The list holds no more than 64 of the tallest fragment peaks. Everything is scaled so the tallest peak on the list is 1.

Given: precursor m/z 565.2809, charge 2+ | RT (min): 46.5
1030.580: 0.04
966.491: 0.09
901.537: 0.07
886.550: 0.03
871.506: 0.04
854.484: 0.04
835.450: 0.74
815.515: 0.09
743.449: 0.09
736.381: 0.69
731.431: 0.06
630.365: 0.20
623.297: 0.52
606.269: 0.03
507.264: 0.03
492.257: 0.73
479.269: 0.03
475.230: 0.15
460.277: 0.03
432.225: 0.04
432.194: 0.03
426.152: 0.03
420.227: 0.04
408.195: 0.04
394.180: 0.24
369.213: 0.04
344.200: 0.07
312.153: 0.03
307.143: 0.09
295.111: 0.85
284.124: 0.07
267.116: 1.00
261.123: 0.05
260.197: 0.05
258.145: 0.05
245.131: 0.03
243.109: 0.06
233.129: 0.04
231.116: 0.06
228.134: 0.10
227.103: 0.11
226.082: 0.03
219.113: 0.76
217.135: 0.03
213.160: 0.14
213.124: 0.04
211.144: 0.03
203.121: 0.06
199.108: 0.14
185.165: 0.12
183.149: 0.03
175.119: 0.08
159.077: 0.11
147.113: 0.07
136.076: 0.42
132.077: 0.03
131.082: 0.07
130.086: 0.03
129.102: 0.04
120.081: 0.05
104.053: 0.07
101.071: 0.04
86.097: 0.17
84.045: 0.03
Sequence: YMVLMPYGR (confidence 0.99)
Mods: none
Formula: C52H80N12O12S2
Monoisotopic mass: 1128.5460 Da
Intensity explained: 69%
Backbone bonds with an ion: 6 of 8
Protein match: Ribonuclease E (rne, P72656)
Residues: 118-126
Taxon: Synechocystis sp.
Neutral mass: 1128.547 Da
Residues the ladder does not order: P6-G8
Peak labels: 86.097 -> imm L/I, 104.053 -> imm M, 136.076 -> imm Y, 175.119 -> y_1, 185.165 -> int VL-CO, 203.121 -> int MV-CO, 213.160 -> int VL, 217.135 -> int LM-CO, 231.116 -> int MV, 233.129 -> int PY-CO, 245.131 -> int LM, 261.123 -> int PY, 267.116 -> a_2, 295.111 -> b_2, 312.153 -> y_5 2+, 344.200 -> int MVL, 394.180 -> b_3, 475.230 -> y_4-NH3, 479.269 -> a_4, 492.257 -> y_4, 507.264 -> b_4, 606.269 -> y_5-NH3, 623.297 -> y_5, 736.381 -> y_6, 835.450 -> y_7, 966.491 -> y_8

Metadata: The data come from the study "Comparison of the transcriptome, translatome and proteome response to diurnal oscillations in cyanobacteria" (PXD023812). The sample comes from Synechocystis sp. PCC 6803 substr. GT-I. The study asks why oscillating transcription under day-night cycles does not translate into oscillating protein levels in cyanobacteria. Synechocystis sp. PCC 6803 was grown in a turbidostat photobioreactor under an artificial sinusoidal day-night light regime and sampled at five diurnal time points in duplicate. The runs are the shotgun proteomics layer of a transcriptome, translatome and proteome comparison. Sample conditions: strain: PCC 6803 substrain GT-I; material: cells; medium: BG-11; setting: turbidostat photobioreactor, artificial day-night light regime, 7% CO2. Digest: trypsin. The instrument was Q Exactive HF, and the fragmentation method was HCD.